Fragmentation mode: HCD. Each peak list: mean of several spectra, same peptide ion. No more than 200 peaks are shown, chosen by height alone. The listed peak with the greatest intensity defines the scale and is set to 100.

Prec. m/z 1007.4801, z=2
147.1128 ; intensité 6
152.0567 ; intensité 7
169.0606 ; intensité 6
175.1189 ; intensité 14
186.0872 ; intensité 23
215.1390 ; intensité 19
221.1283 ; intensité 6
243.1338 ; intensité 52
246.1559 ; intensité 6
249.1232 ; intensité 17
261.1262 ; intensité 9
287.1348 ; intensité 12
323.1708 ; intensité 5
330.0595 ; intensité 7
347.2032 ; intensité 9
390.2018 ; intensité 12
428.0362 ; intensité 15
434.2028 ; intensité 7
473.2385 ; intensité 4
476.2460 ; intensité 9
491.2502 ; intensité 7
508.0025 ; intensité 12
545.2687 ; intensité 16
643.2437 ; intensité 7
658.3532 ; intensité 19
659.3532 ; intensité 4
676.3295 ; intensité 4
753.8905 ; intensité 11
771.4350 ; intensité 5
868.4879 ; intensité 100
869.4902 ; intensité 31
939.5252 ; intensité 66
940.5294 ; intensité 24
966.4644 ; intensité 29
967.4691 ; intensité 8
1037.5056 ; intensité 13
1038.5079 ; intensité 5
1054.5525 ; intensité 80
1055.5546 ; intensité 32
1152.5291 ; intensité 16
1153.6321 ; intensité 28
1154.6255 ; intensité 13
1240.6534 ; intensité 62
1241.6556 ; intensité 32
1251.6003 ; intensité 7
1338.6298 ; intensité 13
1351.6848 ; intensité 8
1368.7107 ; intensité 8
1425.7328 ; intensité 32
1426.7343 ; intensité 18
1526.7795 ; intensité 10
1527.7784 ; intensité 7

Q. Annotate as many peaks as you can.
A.
ion	m/z
y1	175.1189
y2	246.1559
y3	347.2032
y4	476.2460
y5	643.2437
y8	966.4644
y9	1037.5056
y10	1152.5291
y11	1251.6003
y12	1338.6298
b2	243.1338
b3	390.2018
b4	491.2502
b6	676.3295
y5-H3PO4	545.2687
y6-H3PO4	658.3532
y7-H3PO4	771.4350
y8-H3PO4	868.4879
y9-H3PO4	939.5252
y10-H3PO4	1054.5525
y13-H3PO4	1368.7107
y14-H3PO4	1425.7328
y15-H3PO4	1526.7795
b4-H2O	473.2385
a2	215.1390
internal GQ	186.0872
internal FT-CO	221.1283
internal FT	249.1232
internal TGQ	287.1348
internal FTGQ	434.2028
y6-H3PO4 isotope	659.3532
y8-H3PO4 isotope	869.4902
y9-H3PO4 isotope	940.5294
y8 isotope	967.4691
y9 isotope	1038.5079
y10-H3PO4 isotope	1055.5546
y14-H3PO4 isotope	1426.7343
y15-H3PO4 isotope	1527.7784

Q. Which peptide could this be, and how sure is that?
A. LEFTGQSVDAPLLS(+79.97)ETAR
Est. probability: 98%

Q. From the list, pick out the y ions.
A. y1, y2, y3, y4, y5, y8, y9, y10, y11 and y12.

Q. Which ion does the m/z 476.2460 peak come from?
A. The ion observed at m/z 476.2460 is y4. It represents the last 4 residues (ETAR), charge 1+.

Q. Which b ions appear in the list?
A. b2, b3, b4 and b6.

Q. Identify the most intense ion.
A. It is y8-H3PO4 at m/z 868.4879: the last 8 residues (PLLSETAR), charge 1+ after loss of phosphoric acid.